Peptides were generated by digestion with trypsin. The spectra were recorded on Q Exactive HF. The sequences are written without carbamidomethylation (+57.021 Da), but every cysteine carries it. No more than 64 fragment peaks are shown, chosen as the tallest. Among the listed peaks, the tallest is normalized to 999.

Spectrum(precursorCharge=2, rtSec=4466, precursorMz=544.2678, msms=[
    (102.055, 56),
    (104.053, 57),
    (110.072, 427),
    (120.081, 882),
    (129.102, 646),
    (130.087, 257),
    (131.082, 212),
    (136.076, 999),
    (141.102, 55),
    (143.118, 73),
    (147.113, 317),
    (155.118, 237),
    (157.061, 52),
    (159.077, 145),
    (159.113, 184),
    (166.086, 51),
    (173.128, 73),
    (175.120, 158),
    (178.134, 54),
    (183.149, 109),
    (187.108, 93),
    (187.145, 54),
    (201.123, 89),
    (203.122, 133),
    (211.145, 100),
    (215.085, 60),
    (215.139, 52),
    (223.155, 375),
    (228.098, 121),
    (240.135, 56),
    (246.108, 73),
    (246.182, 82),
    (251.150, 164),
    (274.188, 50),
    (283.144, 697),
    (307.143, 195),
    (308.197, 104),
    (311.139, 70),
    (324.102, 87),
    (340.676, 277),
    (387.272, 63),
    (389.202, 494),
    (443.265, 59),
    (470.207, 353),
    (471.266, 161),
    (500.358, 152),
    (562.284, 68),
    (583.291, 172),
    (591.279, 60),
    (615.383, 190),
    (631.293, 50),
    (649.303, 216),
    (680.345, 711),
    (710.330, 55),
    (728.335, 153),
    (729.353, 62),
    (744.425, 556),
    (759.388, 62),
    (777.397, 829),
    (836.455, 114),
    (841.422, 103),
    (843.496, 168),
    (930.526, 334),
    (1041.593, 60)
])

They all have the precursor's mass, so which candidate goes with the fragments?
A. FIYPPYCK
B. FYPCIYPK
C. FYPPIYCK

Chosen: C (FYPPIYCK). b and y ion matches: 3 for A, 6 for B and 9 for C.

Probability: 99%
Assigned peaks:
m/z 120.081: imm(F)
m/z 129.102: y(1)-H2O
m/z 130.087: y(1)-NH3
m/z 136.076: imm(Y)
m/z 147.113: y(1)
m/z 183.149: internal PI-CO
m/z 211.145: internal PI
m/z 283.144: a(2)
m/z 307.143: y(2)
m/z 308.197: internal PPI
m/z 311.139: b(2)
m/z 324.102: internal YC
m/z 340.676: y(5)(2+)
m/z 389.202: y(6)(2+)
m/z 470.207: y(3)
m/z 583.291: y(4)
m/z 631.293: internal PPIYC
m/z 680.345: y(5)
m/z 777.397: y(6)